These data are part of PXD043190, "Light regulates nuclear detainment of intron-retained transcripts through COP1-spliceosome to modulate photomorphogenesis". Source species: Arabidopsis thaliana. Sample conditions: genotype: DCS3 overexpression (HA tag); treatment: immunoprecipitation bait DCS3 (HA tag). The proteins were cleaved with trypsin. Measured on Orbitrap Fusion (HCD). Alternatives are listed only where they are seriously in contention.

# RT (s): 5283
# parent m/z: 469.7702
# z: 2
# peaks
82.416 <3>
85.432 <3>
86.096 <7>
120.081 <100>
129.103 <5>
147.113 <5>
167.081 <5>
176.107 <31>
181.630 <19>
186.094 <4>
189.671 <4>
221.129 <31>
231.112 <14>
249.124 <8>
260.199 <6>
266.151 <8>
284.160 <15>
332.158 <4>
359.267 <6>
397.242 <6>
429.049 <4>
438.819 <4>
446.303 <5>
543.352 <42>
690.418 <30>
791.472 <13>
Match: FTFPSVLK (99%)
Chemical formula: C47H71N9O11
Theoretical neutral mass: 937.5273 Da
Share of listed intensity explained: 77%
Bonds covered: 7 of 7
Residues whose order the peaks leave open: none
Identified fragments:
- immonium F, 120.081
- y5, 543.352
- a2, 221.129
- y6, 690.418
- internal-PSV, 284.160
- b2-H2O, 231.112
- y7, 791.472
- internal-PSV-H2O, 266.151
- b2, 249.124
- immonium L/I, 86.096
- y3, 359.267
- y2, 260.199
- y1-H2O, 129.103
- y1, 147.113
- y4, 446.303